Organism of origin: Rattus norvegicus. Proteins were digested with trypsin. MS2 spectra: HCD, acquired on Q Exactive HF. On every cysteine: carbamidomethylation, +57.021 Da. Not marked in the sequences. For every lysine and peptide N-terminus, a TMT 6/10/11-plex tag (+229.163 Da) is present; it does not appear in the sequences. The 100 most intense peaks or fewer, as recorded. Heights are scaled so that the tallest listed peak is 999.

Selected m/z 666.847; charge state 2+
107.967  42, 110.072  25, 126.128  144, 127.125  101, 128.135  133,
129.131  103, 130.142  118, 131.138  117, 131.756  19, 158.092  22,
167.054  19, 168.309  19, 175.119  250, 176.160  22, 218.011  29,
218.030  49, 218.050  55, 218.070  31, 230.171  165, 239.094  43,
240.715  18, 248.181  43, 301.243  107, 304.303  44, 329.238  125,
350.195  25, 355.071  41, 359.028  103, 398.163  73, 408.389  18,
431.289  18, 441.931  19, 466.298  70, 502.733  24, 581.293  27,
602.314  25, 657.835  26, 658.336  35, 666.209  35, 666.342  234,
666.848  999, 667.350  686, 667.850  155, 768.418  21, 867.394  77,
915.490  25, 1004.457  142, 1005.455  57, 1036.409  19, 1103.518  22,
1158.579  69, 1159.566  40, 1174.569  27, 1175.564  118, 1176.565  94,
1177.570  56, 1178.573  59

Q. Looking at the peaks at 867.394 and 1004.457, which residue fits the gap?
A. The spacing comes out at 137.063. That corresponds to histidine (H), residue mass 137.059.

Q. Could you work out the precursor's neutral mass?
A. 1331.679 Da, obtained as 2 × (m/z − 1.00728).

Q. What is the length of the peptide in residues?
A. The peptide is 9 residues long.

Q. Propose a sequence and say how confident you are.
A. VHSNTFQDR
Chance of being right: 95%
Runners-up: none

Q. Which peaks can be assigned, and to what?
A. 175.119 = y1 +R; 867.394 = y7; 1004.457 = y8 +H; 502.733 = y8 2+; 329.238 = b1 +V; 466.298 = b2 +H; 768.418 = b5 +SNT; 915.490 = b6 +F; 1158.579 = b8 +QD; 158.092 = y1-NH3; 301.243 = a1; 657.835 = parent-H2O 2+; 658.336 = parent-NH3 2+; 666.848 = parent 2+; 110.072 = imm H; 230.171 = cleaved tag; 126.128 = reporter; 127.125 = reporter; 128.135 = reporter; 129.131 = reporter; 130.142 = reporter; 131.138 = reporter; 667.350 = parent 2+ iso1; 667.850 = parent 2+ iso2; 1005.455 = y8 iso1

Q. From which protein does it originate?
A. Elongin-A (Eloa, Q63187), residues 212 to 220.

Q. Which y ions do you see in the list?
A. y1, y7 and y8.

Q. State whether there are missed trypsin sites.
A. No missed cleavages.